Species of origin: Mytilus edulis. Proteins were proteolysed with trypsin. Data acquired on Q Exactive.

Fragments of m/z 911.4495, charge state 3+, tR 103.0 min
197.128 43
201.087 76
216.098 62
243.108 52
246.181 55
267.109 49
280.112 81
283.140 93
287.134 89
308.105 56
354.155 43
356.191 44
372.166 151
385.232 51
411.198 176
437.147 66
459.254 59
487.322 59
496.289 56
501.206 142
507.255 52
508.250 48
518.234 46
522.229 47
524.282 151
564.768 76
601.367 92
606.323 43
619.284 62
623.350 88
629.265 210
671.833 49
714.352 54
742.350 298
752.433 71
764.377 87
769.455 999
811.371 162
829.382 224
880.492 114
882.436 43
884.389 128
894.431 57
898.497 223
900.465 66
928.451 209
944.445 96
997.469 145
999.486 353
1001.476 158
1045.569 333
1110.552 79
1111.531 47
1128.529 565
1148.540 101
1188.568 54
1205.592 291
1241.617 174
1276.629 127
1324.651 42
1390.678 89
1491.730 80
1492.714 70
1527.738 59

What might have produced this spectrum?
1. AYHEQLSVAEITNAC[Carbamidomethyl]FEPANQLVK	firm

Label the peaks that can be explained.
201.09 internal AE
216.10 internal TN
243.11 internal NQ
246.18 y2
267.11 internal HE
280.11 internal C[Carbamidomethyl]F-CO
283.14 internal PAN
287.13 internal TNA
308.11 internal C[Carbamidomethyl]F
354.16 b3-H2O
356.19 internal NQL
372.17 b3
385.23 y7^2+
411.20 internal PANQ
437.15 internal C[Carbamidomethyl]FE
487.32 y4
501.21 b4
508.25 internal HEQL
524.28 internal PANQL
564.77 b10^2+
601.37 y5
623.35 internal PANQLV
629.27 b5
671.83 b12^2+
714.35 a6
742.35 b6
752.43 y7-NH3
764.38 b14^2+
769.46 y7
811.37 b7-H2O
829.38 b7
880.49 y8-H2O
894.43 y16-NH3^2+
898.50 y8
928.45 b8
999.49 b9
1045.57 y9
1128.53 b10
1188.57 y10-NH3
1205.59 y10
1241.62 b11
1276.63 y11
1324.65 b12-H2O
1390.68 y12
1491.73 y13
1527.74 b14

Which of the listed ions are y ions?
y2, y4, y5, y7, y8, y9, y10, y11, y12 and y13.

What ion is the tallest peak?
At m/z 769.455 the ion is y7, which denotes the last 7 residues (PANQLVK), charge 1+.